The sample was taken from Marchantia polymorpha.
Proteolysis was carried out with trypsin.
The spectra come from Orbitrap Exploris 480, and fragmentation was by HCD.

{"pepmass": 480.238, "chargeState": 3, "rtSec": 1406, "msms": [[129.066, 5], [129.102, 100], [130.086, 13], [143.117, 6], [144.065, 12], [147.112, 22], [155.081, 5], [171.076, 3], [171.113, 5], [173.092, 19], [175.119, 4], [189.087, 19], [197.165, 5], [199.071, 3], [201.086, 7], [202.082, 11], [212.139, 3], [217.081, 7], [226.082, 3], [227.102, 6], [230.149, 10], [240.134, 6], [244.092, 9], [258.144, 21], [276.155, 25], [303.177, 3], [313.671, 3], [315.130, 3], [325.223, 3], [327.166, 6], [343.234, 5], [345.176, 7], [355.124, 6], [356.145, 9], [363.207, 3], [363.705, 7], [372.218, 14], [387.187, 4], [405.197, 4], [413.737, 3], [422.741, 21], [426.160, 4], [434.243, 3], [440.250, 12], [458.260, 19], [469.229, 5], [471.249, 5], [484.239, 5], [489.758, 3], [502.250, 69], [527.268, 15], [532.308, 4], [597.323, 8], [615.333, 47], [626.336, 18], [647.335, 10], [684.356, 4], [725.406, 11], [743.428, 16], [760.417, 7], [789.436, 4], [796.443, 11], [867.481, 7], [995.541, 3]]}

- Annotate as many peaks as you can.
  173.09 a2, 626.34 y5, 527.27 y4, 725.41 y6, 796.44 y7, 201.09 b2, 867.48 y8, 426.16 b4-H2O, 175.12 y1, 434.24 y8++, 363.21 y6++, 313.67 y5++, 489.76 y9-NH3++, 995.54 y9, 303.18 y2

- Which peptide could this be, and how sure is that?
  AEQDQAAVVSHQR
Confidence in the match: almost certain
Likely also present: DTKLPEEK, charge 2, m/z 480.25; its peaks: 147.11 y1, 217.08 b2, 276.16 y2, 345.18 b3, 405.20 y3, 458.26 b4, 502.25 y4, 615.33 y5, 684.36 b6, 743.43 y6